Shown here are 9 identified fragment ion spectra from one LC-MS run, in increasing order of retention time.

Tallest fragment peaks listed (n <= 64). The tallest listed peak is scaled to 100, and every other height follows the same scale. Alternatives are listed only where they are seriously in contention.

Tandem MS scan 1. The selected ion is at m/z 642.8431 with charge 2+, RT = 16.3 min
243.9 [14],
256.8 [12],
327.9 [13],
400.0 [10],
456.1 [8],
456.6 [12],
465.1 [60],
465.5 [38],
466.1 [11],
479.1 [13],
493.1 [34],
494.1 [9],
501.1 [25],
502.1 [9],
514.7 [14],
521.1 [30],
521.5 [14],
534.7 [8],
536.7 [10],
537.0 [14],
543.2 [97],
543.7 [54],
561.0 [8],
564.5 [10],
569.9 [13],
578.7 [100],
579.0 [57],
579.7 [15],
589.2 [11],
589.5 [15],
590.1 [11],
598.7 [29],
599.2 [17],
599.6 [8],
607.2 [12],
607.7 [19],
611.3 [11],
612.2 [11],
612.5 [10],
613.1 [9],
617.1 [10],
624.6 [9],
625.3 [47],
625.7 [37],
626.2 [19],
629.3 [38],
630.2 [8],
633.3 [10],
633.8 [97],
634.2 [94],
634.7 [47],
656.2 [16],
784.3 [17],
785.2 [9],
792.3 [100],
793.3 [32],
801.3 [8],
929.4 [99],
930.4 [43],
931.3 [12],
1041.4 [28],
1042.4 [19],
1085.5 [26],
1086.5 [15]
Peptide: AQGVHYQTRPK (secure)
Chemical formula: C56H89N19O16
Calculated monoisotopic mass: 1283.6735 Da
Mass error: -1.4 ppm
Annotated peaks: 792.3 y6, 929.4 y7, 543.2 y9 2+, 633.8 precursor-H2O 2+, 465.1 y7 2+, 930.4 y7 isotope, 629.3 y5, 493.1 b5, 793.3 y6 isotope, 1041.4 b9, 1085.5 y9, 501.1 y4, 1042.4 b9 isotope, 784.3 b7, 656.2 b6, 1086.5 y9 isotope, 514.7 y8 2+, 611.3 y5-H2O, 785.2 b7 isotope, 502.1 y4 isotope, 494.1 b5 isotope, 630.2 y5 isotope, 456.1 y7-H2O 2+

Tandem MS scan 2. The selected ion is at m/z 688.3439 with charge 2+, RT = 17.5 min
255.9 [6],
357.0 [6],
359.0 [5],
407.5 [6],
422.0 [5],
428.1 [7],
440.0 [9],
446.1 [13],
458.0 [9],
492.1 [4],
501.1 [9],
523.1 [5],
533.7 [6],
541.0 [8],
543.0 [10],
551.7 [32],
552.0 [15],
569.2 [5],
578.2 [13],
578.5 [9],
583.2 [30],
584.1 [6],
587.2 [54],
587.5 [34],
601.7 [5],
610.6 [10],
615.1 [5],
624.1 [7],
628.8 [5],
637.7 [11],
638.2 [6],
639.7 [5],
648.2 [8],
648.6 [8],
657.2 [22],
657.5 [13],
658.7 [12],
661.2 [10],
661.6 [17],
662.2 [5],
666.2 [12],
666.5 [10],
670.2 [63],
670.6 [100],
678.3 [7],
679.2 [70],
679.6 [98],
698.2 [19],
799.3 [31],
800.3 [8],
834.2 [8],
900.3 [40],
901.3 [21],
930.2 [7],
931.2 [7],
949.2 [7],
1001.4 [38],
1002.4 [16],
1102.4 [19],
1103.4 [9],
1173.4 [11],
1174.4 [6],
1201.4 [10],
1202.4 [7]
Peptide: TTATTTTDHSAIR (secure)
Chemical formula: C55H94N18O23
Calculated monoisotopic mass: 1374.6739 Da
Mass error: -0.5 ppm
Annotated peaks: 679.6 precursor-H2O 2+, 587.2 y11 2+, 900.3 y8, 1001.4 y9, 551.7 y10 2+, 799.3 y7, 583.2 y5, 901.3 y8 isotope, 1102.4 y10, 698.2 y6, 1002.4 y9 isotope, 446.1 y4, 578.2 y11-H2O 2+, 637.7 y12 2+, 1173.4 y11, 1201.4 b12, 458.0 b5-H2O, 501.1 y9 2+, 1103.4 y10 isotope, 800.3 y7 isotope, 678.3 b7, 1202.4 b12 isotope, 930.2 b9, 428.1 y4-H2O, 255.9 b3-H2O, 1174.4 y11 isotope, 584.1 y5 isotope, 357.0 b4-H2O, 359.0 y3, 628.8 y12-H2O 2+, 492.1 y9-H2O 2+

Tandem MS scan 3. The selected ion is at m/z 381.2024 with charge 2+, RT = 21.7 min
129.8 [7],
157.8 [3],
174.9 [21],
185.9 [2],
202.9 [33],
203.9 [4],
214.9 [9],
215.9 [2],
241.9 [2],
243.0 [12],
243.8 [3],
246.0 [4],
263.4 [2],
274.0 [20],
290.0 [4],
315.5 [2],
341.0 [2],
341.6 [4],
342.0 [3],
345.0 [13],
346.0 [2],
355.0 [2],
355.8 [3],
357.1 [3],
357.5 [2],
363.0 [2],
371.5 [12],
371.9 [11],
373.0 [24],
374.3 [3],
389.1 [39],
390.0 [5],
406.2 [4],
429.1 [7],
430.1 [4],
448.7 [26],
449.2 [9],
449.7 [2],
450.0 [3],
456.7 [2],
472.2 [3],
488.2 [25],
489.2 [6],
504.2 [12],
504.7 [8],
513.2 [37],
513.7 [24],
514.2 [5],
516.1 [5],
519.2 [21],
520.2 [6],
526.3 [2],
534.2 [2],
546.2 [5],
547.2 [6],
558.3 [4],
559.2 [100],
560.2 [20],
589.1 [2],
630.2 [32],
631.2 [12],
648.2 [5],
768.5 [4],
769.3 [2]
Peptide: MAAVVDR (secure)
Chemical formula: C31H56N10O10S
Calculated monoisotopic mass: 760.3902 Da
Mass error: +0.1 ppm
Annotated peaks: 559.2 y5, 389.1 y3, 202.9 b2, 630.2 y6, 488.2 y4, 373.0 b4, 174.9 y1 or a2, 560.2 y5 isotope, 274.0 b3, 345.0 a4, 631.2 y6 isotope, 489.2 y4 isotope, 390.0 y3 isotope, 246.0 a3, 290.0 y2, 472.2 b5

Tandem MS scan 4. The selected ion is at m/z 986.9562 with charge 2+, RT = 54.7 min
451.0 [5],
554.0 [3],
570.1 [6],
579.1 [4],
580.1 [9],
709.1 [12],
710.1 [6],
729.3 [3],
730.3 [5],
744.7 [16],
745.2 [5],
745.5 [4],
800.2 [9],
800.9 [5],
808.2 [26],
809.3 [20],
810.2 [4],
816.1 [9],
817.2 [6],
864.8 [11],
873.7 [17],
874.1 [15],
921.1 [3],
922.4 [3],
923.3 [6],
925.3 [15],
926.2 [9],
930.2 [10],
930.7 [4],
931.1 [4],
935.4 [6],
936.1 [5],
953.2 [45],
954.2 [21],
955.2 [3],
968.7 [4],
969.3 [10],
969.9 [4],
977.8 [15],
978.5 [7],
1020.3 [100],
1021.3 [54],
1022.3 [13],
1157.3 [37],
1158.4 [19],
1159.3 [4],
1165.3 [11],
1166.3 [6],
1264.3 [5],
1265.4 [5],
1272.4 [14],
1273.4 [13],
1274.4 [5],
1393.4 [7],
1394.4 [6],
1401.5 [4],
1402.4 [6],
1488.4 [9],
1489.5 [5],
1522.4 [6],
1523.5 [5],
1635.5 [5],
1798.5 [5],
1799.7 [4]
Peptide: ILEESEDHPDVEELYR (secure)
Chemical formula: C85H129N21O33
Calculated monoisotopic mass: 1971.9062 Da
Mass error: -4.2 ppm
Annotated peaks: 1020.3 y8, 1021.3 y8 isotope, 953.2 b8, 1157.3 y9, 808.2 y6, 954.2 b8 isotope, 1158.4 y9 isotope, 873.7 y14 2+, 744.7 y12 2+, 925.3 a8, 977.8 precursor-H2O 2+, 1272.4 y10, 1273.4 y10 isotope, 709.1 y5, 1165.3 b10, 864.8 y14-H2O 2+, 930.2 y15 2+, 800.2 y13-H2O 2+, 580.1 y4, 1488.4 y12, 816.1 b7, 1393.4 b12, 710.1 y5 isotope, 1166.3 b10 isotope, 1394.4 b12 isotope, 570.1 y9-H2O 2+, 1522.4 b13, 923.3 y7, 817.2 b7 isotope, 1523.5 b13 isotope, 1264.3 b11, 1635.5 b14, 451.0 y3, 1798.5 b15, 1489.5 y12 isotope, 1401.5 y11, 579.1 y9 2+, 1799.7 b15 isotope, 554.0 b5-H2O

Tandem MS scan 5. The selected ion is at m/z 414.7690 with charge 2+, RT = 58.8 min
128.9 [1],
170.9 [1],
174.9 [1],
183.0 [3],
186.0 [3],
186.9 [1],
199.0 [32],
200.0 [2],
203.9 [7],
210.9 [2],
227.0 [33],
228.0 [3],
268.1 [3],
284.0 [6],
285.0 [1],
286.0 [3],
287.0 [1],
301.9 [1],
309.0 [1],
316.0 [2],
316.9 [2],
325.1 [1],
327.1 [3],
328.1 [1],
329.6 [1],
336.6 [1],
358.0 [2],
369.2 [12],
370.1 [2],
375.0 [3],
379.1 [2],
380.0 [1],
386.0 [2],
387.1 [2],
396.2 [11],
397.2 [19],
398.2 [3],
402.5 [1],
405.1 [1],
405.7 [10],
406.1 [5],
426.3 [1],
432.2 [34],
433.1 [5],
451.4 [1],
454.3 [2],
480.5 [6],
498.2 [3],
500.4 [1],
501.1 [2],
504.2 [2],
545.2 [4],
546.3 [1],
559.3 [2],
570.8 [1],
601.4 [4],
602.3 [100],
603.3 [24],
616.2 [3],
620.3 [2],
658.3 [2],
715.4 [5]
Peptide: LLGIGSLR (secure)
Chemical formula: C37H69N11O10
Calculated monoisotopic mass: 827.5229 Da
Mass error: +0.7 ppm
Annotated peaks: 602.3 y6, 432.2 y4, 227.0 b2, 199.0 a2, 603.3 y6 isotope, 397.2 b4, 369.2 a4, 405.7 precursor-H2O 2+, 284.0 b3, 433.1 y4 isotope, 715.4 y7, 545.2 y5, 375.0 y3, 398.2 b4 isotope, 546.3 y5 isotope

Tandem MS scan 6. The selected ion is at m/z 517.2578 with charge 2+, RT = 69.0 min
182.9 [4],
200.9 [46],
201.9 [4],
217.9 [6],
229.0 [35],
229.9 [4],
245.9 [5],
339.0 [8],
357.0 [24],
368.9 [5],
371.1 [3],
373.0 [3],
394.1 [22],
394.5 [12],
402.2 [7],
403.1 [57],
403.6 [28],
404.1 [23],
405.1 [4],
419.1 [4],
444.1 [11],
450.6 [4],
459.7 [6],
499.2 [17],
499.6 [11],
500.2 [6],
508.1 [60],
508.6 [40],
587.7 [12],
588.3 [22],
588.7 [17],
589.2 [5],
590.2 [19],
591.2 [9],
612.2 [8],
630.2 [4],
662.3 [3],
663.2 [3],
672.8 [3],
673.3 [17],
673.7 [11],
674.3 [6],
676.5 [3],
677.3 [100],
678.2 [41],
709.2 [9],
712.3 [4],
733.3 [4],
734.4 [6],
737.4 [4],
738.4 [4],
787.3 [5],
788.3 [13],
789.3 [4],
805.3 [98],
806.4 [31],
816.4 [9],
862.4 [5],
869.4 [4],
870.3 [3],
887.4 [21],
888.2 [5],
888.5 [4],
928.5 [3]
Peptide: DLQSWWAK (secure)
Chemical formula: C49H68N12O13
Calculated monoisotopic mass: 1032.5029 Da
Mass error: -1.8 ppm
Annotated peaks: 677.3 y5, 805.3 y6, 508.1 precursor-H2O 2+, 403.1 y6 2+, 200.9 a2, 678.2 y5 isotope, 229.0 b2, 806.4 y6 isotope, 357.0 b3, 394.1 y6-H2O 2+, 887.4 b7, 590.2 y4, 788.3 y6-NH3 or a6, 444.1 b4, 816.4 b6, 591.2 y4 isotope, 612.2 b5-H2O, 217.9 y2, 459.7 y7 2+, 787.3 y6-H2O, 888.2 b7 isotope, 630.2 b5, 869.4 b7-H2O

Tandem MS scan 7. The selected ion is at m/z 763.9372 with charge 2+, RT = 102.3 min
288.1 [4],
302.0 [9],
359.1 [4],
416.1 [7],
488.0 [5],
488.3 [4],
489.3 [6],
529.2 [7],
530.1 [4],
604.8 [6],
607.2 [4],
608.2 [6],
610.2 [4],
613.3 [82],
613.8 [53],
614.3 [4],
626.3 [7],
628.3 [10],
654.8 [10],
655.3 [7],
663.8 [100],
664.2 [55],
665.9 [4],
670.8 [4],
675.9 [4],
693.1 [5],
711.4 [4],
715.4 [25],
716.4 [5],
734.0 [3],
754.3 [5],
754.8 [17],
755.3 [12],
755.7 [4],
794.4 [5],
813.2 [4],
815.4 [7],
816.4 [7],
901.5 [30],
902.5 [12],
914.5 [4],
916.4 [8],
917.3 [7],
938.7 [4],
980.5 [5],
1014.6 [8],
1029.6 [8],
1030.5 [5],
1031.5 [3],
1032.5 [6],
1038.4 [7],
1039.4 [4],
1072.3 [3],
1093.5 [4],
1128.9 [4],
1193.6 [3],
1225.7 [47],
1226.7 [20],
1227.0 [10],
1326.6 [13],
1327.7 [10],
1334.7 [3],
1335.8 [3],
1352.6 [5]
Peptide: TVTPNLWSVLQLR (secure)
Chemical formula: C70H115N19O19
Calculated monoisotopic mass: 1525.8617 Da
Mass error: -1.2 ppm
Annotated peaks: 663.8 y11 2+, 613.3 y10 2+, 1225.7 y10, 901.5 y7, 715.4 y6, 1226.7 y10 isotope, 754.8 precursor-H2O 2+, 1326.6 y11, 902.5 y7 isotope, 628.3 y5, 1327.7 y11 isotope, 654.8 y11-H2O 2+, 302.0 b3, 1014.6 y8, 626.3 b6, 529.2 y4, 416.1 y3, 794.4 b7-H2O, 980.5 b9-H2O, 716.4 y6 isotope, 1352.6 b12, 288.1 y2, 1093.5 b10-H2O, 1334.7 b12-H2O

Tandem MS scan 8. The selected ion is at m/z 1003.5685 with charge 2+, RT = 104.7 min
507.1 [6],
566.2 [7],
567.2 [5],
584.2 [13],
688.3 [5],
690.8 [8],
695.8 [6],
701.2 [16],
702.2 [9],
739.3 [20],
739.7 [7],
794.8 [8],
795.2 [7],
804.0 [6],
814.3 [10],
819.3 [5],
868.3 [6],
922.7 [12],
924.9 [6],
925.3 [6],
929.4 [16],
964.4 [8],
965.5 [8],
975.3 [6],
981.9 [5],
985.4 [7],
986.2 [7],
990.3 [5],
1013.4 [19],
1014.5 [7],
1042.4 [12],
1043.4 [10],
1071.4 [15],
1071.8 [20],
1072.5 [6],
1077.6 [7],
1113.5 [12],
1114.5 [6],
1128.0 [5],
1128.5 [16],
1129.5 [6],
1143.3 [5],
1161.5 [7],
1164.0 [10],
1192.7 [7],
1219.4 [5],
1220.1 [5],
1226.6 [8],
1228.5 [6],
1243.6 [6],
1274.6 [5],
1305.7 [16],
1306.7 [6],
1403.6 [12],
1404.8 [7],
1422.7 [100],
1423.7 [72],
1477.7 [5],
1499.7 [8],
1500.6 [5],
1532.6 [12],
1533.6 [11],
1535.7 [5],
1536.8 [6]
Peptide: VTQAAIPVLAIDLPSGLDGR (probable)
Chemical formula: C89H152N24O28
Calculated monoisotopic mass: 2005.1208 Da
Mass error: +0.8 ppm
Annotated peaks: 1422.7 y14, 1423.7 y14 isotope, 1305.7 b13, 701.2 y7, 929.4 y9, 584.2 b6, 1042.4 y10, 1113.5 y11, 1043.4 y10 isotope, 814.3 y8, 702.2 y7 isotope, 964.4 b10, 1226.6 y12, 566.2 b6-H2O, 1077.6 b11, 1192.7 b12, 804.0 y16 2+, 1536.8 y15 isotope, 1114.5 y11 isotope, 1306.7 b13 isotope, 1535.7 y15

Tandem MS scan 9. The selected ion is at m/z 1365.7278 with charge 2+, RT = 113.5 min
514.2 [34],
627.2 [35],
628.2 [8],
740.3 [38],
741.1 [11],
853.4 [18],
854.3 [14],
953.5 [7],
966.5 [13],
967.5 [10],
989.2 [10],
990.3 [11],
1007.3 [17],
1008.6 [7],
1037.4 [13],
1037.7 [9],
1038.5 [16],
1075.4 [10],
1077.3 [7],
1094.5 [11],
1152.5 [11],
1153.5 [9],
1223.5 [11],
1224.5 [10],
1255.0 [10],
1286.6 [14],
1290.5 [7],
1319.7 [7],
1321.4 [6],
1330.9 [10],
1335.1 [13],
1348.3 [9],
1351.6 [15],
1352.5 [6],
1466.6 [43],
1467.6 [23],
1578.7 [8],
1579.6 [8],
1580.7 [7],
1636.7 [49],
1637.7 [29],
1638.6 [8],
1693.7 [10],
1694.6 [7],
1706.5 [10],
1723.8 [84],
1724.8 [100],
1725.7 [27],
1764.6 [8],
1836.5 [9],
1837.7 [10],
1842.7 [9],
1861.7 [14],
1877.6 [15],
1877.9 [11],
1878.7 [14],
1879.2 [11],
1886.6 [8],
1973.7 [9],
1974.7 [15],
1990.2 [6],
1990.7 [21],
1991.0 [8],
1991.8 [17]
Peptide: ASYLFNPTISGIDQADALLIIGANPR (secure)
Chemical formula: C123H196N32O38
Calculated monoisotopic mass: 2729.4388 Da
Mass error: +0.8 ppm
Annotated peaks: 1724.8 y17 isotope, 1723.8 y17, 1636.7 y16, 1466.6 y14, 740.3 y7, 627.2 y6, 514.2 y5, 1637.7 y16 isotope, 1467.6 y14 isotope, 853.4 y8, 1007.3 b9, 1351.6 y13, 1286.6 y24 2+, 966.5 y9, 1037.4 y10, 1094.5 b10, 990.3 b9-NH3, 1223.5 y12, 1152.5 y11, 1693.7 b16, 989.2 b9-H2O, 1075.4 y21 2+, 967.5 y9 isotope, 1224.5 y12 isotope, 1153.5 y11 isotope, 1973.7 b19-NH3, 1578.7 b15, 628.2 y6 isotope, 1764.6 b17, 1077.3 b10-NH3, 1694.6 b16 isotope, 1352.5 y13 isotope

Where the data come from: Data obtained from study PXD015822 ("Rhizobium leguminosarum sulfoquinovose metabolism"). Origin (species): Rhizobium cf. leguminosarum. Experimental condition: material: whole cell lysate; treatment: sulfoquinovose. The protein sample was treated with trypsin for digestion. For these measurements the instrument was LTQ Orbitrap Elite and fragmentation was done by CID. Low-resolution MS/MS; allow 0.5 m/z on fragment masses.